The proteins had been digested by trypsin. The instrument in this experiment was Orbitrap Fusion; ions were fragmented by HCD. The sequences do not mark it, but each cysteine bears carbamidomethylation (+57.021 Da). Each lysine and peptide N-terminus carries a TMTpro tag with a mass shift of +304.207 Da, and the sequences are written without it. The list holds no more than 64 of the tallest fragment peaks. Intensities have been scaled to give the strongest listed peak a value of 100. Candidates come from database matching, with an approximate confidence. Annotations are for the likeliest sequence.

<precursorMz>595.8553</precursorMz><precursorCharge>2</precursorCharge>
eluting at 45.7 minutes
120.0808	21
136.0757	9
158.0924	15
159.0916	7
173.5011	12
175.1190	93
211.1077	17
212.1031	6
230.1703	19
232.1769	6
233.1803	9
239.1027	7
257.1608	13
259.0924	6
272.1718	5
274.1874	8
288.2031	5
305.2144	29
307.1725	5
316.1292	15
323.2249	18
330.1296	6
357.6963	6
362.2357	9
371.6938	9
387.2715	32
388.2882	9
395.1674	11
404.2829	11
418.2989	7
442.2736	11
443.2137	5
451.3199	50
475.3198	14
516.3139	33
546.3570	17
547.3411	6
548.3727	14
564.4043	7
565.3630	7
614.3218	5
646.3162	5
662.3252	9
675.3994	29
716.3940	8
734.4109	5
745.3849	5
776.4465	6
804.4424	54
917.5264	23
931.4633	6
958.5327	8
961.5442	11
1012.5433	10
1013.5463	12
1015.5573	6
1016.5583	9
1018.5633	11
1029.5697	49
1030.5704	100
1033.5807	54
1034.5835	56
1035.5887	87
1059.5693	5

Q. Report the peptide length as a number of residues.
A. Residues: 8.

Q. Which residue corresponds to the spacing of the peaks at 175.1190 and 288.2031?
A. Delta = 113.0841; match: leucine or isoleucine (L/I) (residue mass 113.0841).

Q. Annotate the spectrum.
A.
158.0924,y1-NH3
175.1190,y1
288.2031,y2
305.2144,cleaved tag
330.1296,int. EAE
362.2357,b1
387.2715,y3
443.2137,int. LEAE
475.3198,b2
516.3139,y4
675.3994,b4
716.3940,y6
776.4465,a5
804.4424,b5

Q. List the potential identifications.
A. GLEAEVLR
Probability: 95%

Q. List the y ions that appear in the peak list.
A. y1, y2, y3, y4 and y6.